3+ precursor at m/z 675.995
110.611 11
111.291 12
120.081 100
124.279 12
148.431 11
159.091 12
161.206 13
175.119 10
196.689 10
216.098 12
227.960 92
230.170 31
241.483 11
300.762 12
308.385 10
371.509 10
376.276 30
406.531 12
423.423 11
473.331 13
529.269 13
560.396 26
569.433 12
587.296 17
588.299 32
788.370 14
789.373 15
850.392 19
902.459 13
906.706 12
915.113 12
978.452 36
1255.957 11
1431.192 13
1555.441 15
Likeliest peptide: (tmt)-GWDFDQFLAMGPEQR
Reliability: 0.90
Molecular formula: C89[13C]4H133N22[15N]O26S | Theoretical neutral mass: 2024.9617 Da | Matched intensity: 38% | Cleavages seen: 6 of 14 | Source protein: Short stop, isoform H (shot, A1Z9J3) | Residues: 974-988 | Order not fixed by the main ion series: G1-D3, F4-D5, F7-L8, A9-G11, P12-Q14
Fragment matches:
175.119: y1+
529.269: y4+
788.370: y7+
588.299: b3+
850.392: b5+
978.452: b6+
120.081: imm. F
159.091: imm. W
230.170: cleaved tag

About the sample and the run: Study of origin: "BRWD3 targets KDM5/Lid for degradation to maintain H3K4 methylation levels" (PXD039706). Source organism: Drosophila melanogaster. The sample: material: embryos; time: 18-24 h after egg laying; extract: anti-HA immunoprecipitation; mixed conditions: BRWD3-HA IP and Oregon-R control IP, 3 replicates each. Proteins were digested with trypsin. Measured on Orbitrap Fusion (HCD).